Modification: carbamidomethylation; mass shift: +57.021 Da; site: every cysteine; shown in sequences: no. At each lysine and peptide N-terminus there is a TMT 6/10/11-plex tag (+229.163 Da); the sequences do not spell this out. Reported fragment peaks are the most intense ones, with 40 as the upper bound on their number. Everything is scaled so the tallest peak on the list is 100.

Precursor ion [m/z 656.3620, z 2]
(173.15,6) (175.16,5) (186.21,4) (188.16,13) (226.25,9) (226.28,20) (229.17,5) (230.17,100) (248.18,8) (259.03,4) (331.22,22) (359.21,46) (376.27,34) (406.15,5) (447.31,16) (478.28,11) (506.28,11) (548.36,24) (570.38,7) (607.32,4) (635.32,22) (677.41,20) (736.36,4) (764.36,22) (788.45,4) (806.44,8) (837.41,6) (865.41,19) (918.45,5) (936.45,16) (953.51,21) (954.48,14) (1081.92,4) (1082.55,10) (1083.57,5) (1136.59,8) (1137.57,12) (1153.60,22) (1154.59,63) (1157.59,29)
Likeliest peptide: EFEETAK
Chance of being right: 99%
Calculated monoisotopic mass: 1310.7124 Da | Bond coverage: 6 of 6 | Source protein: Baculoviral IAP repeat-containing protein 5 (BIRC5, O15392) | Position in protein: 123-129 | Order taken from the database: none
Peak annotations:
230.17 → whole tag
331.22 → a1+
359.21 → b1+
376.27 → y1+
406.15 → internal FEE
447.31 → y2+
478.28 → a2+
506.28 → b2+
548.36 → y3+
607.32 → a3+
635.32 → b3+
677.41 → y4+
736.36 → a4+
764.36 → b4+
806.44 → y5+
837.41 → a5+
865.41 → b5+
936.45 → b6+
953.51 → y6+

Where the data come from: This one is from Homo sapiens. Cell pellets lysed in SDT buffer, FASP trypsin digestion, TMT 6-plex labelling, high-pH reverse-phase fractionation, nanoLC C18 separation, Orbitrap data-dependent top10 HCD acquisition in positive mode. The sample: strain: SaOS-2; material: osteosarcoma cells; tmt mix: MST4 overexpression and empty vector control, three replicates each. Digestion of the proteins employed trypsin. MS instrument: Orbitrap Fusion | fragmentation: HCD.